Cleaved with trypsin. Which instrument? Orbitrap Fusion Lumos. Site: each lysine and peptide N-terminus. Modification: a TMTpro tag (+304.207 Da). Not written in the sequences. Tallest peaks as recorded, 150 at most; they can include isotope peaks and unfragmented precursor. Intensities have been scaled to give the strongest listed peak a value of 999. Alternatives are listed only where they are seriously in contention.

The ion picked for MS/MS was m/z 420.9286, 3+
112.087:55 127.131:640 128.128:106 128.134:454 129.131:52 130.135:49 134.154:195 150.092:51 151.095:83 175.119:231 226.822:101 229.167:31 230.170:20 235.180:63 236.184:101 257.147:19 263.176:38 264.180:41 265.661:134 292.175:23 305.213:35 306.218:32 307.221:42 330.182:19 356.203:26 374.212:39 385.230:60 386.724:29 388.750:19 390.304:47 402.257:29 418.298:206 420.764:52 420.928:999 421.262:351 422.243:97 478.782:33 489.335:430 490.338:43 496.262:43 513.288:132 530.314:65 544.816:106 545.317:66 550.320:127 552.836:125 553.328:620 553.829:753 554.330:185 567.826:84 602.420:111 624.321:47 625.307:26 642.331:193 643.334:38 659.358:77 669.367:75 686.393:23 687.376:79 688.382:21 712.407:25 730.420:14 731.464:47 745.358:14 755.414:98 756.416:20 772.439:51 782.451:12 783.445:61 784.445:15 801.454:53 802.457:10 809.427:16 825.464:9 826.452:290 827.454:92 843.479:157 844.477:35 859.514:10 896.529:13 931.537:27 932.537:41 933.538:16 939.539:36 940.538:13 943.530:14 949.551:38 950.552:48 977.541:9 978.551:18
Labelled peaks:
175.119	y1 +R
402.257	y3 +AR
530.314	y4 +Q
265.661	y4^2
659.358	y5 +E
330.182	y5^2
772.439	y6 +I
386.724	y6^2
843.479	y7 +A
418.298	b1 +I
489.335	b2 +A
602.420	b3 +I
731.464	b4 +E
859.514	b5 +Q
385.230	y3-NH3
513.288	y4-NH3
257.147	y4-NH3^2
642.331	y5-NH3
755.414	y6-NH3
825.464	y7-H2O
826.452	y7-NH3
390.304	a1
420.928	p^3
356.203	int(QAR)
112.087	immonium R-NH3
305.213	whole tag
127.131	tag reporter
128.128	tag reporter
128.134	tag reporter
129.131	tag reporter
130.135	tag reporter
134.154	tag reporter
421.262	p^3 iso1
490.338	b2 iso1
643.334	y5-NH3 iso1
756.416	y6-NH3 iso1
827.454	y7-NH3 iso1
844.477	y7 iso1
Top candidate: IAIEQARR 99%
Modified residues: only the fixed ones; Formula: C48[13C]7H98N16[15N]2O15; Calculated monoisotopic mass: 1259.7635 Da; Matched intensity: 60%; Cleavages seen: 6 of 7; Precursor neutral mass: 1259.764 Da; Stretches of unproven order: A6-R7